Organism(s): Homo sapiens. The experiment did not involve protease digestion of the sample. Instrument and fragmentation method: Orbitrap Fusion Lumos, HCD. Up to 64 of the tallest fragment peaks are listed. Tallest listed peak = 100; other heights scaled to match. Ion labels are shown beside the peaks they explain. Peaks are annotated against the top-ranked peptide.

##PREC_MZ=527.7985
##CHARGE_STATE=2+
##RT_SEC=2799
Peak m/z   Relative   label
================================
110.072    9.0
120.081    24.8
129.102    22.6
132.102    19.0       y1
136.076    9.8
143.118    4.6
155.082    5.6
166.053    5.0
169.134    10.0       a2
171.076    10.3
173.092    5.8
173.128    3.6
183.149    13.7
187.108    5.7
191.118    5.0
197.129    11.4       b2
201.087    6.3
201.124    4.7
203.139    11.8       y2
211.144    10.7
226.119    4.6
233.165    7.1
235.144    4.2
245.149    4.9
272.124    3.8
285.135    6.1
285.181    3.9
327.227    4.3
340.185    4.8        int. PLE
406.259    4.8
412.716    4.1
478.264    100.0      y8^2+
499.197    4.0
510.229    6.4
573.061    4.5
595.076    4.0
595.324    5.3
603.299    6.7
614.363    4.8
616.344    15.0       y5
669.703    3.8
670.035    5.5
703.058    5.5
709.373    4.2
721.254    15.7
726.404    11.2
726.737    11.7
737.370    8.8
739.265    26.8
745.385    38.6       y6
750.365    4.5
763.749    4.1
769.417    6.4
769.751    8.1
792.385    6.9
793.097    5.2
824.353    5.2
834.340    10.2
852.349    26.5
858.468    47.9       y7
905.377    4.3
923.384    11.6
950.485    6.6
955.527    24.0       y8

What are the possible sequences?
VPLEQERAL
Probability correct: 99%
Alternative assignments: n/a

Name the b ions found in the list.
b2.

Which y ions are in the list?
y1, y2, y5, y6, y7 and y8.